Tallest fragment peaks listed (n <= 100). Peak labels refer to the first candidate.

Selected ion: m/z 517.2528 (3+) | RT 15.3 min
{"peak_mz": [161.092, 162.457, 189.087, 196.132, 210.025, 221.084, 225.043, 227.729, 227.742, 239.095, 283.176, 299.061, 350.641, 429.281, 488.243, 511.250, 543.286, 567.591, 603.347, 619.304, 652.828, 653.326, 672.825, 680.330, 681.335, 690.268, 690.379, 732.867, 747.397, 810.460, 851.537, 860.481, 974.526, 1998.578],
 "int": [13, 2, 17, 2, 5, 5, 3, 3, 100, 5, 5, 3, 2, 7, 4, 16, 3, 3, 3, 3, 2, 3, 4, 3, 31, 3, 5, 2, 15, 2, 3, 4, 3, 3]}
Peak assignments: 161.092 is a2 | 189.087 is b2 | 283.176 is int(PGK) | 429.281 is y4 | 488.243 is y15+++ | 511.250 is precursor-H2O+++ | 543.286 is y11-NH3++ | 603.347 is y6 | 652.828 is y13++ | 653.326 is y13++ M+1 | 672.825 is y14-NH3++ | 681.335 is y14++ | 690.268 is b7 | 690.379 is y7 | 747.397 is y8 | 860.481 is y9 | 974.526 is y10
First choice: STGDSQNLGSSSPGKK, confident
Mods: none
Elemental formula: C61H104N20O27
Calculated mass: 1548.7380 Da
Backbone bonds with an ion: 9 of 15
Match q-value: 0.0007
Precursor neutral mass: 1548.737 Da
Stretches of unproven order: D4-Q6, P13-K16

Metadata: Protein cleavage by trypsin. Note that fragmentation was by HCD.